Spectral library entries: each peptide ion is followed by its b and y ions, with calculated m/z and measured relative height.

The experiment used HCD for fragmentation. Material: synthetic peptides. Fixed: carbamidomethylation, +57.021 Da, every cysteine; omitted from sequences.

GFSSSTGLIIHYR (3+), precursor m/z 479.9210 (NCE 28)
175.119,203 = y1
205.097,471 = b2
238.124,86 = y3++
292.129,118 = b3
294.666,61 = y4++
338.182,261 = y2
351.208,115 = y5++
407.750,100 = y6++
436.261,280 = y7++
475.241,657 = y3
486.785,313 = y8++
530.301,434 = y9++
573.817,287 = y10++
588.325,833 = y4
617.333,958 = y11++
701.409,999 = y5
814.493,183 = y6
871.515,542 = y7
972.562,226 = y8
1059.595,148 = y9

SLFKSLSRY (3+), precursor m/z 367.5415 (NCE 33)
182.081,25 = y1
201.123,71 = b2
338.182,15 = y2
348.192,4 = b3
377.216,95 = y6++
425.214,176 = y3
450.751,41 = y7++
476.287,7 = b4
507.293,4 = y8++
538.298,140 = y4
563.319,11 = b5
625.330,999 = y5
753.425,154 = y6
900.494,16 = y7

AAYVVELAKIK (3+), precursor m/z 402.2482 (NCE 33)
143.081,566 = b2
147.113,248 = y1
230.168,16 = y4++
260.197,243 = y2
286.710,28 = y5++
306.145,191 = b3
351.231,29 = y6++
388.292,321 = y3
400.766,205 = y7++
405.213,71 = b4
450.300,113 = y8++
459.329,491 = y4
504.282,9 = b5
531.832,40 = y9++
567.350,23 = y10++
572.413,656 = y5
701.456,964 = y6
746.408,8 = b7
800.524,999 = y7
899.592,201 = y8

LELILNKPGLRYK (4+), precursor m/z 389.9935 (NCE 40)
147.113,139 = y1
243.134,233 = b2
310.176,27 = y2
356.218,54 = b3
367.221,119 = y6++
431.269,76 = y7++
466.277,35 = y3
488.290,25 = y8++
544.832,52 = y9++
579.361,31 = y4
636.383,169 = y5
733.436,999 = y6
861.531,61 = y7
975.573,62 = y8
1088.657,16 = y9

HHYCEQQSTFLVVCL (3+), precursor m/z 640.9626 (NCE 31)
132.102,267 = y1
275.125,67 = b2
292.133,999 = y2
364.134,36 = b5++
391.201,103 = y3
428.164,91 = b6++
438.188,17 = b3
492.193,261 = b7++
535.709,107 = b8++
586.233,243 = b9++
598.219,38 = b4
659.767,464 = b10++
716.309,676 = b11++
727.262,59 = b5
765.843,301 = b12++
815.378,52 = b13++
855.320,106 = b6
983.379,76 = b7
1070.411,42 = b8
1171.458,47 = b9
1318.527,116 = b10
1431.611,61 = b11

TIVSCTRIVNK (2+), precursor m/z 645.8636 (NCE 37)
147.113,417 = y1
215.139,966 = b2
261.156,256 = y2
360.224,39 = y3
489.263,111 = y8++
538.798,106 = y9++
595.340,41 = y10++
730.457,139 = y6
818.419,87 = b7
890.488,201 = y7
977.520,942 = y8
1076.588,999 = y9

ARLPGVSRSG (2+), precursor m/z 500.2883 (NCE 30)
163.071,262 = y2
228.146,367 = b2
330.177,306 = y7++
341.230,262 = b3
386.719,100 = y8++
419.256,645 = b8++
462.772,127 = b9++
495.304,87 = b5
562.294,91 = y6
594.372,217 = b6
659.347,999 = y7
681.404,115 = b7
772.431,583 = y8

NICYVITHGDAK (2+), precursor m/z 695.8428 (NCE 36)
147.113,622 = y1
218.150,462 = y2
228.134,563 = b2
388.165,532 = b3
390.198,420 = y4
527.257,368 = y5
628.305,999 = y6
741.389,594 = y7
840.457,584 = y8
1003.521,766 = y9
1163.551,480 = y10

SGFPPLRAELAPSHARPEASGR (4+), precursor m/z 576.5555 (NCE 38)
145.061,28 = b2
175.119,80 = y1
232.140,13 = y2
258.140,15 = y7+++
292.129,38 = b3
388.867,55 = y11+++
390.210,27 = y4
422.225,23 = y8++
490.755,41 = y9++
534.271,56 = y10++
568.968,20 = y16+++
582.797,195 = y11++
616.305,62 = y6
618.316,63 = y12++
639.013,676 = y18+++
671.364,999 = y19+++
674.858,67 = y13++
720.387,40 = y20+++
739.379,57 = y14++
739.394,57 = y21+++
774.898,52 = y15++
955.500,22 = b9

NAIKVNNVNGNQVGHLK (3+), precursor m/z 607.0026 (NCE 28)
147.113,135 = y1
186.087,368 = b2
260.197,100 = y2
299.171,361 = b3
341.206,24 = y6++
377.714,277 = b7++
397.256,77 = y3
398.227,62 = y7++
426.738,94 = y8++
427.248,125 = b8++
454.277,365 = y4
483.759,201 = y9++
484.270,68 = b9++
512.780,29 = b10++
526.335,87 = b5
533.294,117 = y10++
553.346,294 = y5
569.802,25 = b11++
590.315,34 = y11++
633.831,95 = b12++
640.378,147 = b6
647.337,88 = y12++
681.404,159 = y6
696.871,148 = y13++
754.421,841 = b7
760.918,570 = y14++
780.406,75 = b15++
795.447,186 = y7
817.460,402 = y15++
852.469,539 = y8
852.979,82 = y16++
853.489,430 = b8
966.512,999 = y9
967.532,482 = b9

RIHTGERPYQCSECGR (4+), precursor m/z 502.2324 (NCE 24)
204.129,423 = b3++
232.140,125 = y2
254.653,277 = b4++
270.192,82 = b2
283.164,92 = b5++
304.626,110 = y5++
384.642,235 = y6++
392.171,880 = y3
407.251,821 = b3
413.551,904 = b10+++
425.736,75 = b7++
466.895,638 = b11+++
495.905,646 = b12+++
521.214,836 = y4
533.893,350 = y13+++
538.920,125 = b13+++
555.794,204 = b9++
579.579,86 = y14+++
608.246,962 = y5
619.823,999 = b10++
694.363,63 = b6
699.838,319 = b11++
721.301,189 = y11++
743.354,192 = b12++
749.812,655 = y12++
768.276,607 = y6
800.336,449 = y13++
807.876,116 = b13++

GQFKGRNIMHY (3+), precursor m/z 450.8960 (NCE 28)
182.081,233 = y1
186.087,294 = b2
319.140,140 = y2
333.156,31 = b3
337.690,18 = b6++
394.712,35 = b7++
445.719,194 = y7++
450.181,27 = y3
509.766,308 = y8++
516.774,144 = b9++
583.300,999 = y9++
585.303,341 = b10++
677.308,13 = y5
890.430,38 = y7
1032.541,54 = b9

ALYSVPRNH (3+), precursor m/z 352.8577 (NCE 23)
156.077,60 = y1
185.128,149 = b2
262.140,115 = y4++
270.120,6 = y2
311.675,125 = y5++
348.192,4 = b3
355.191,148 = y6++
426.221,14 = y3
436.722,999 = y7++
493.264,94 = y8++
523.274,785 = y4
622.342,134 = y5
709.374,259 = y6
872.437,11 = y7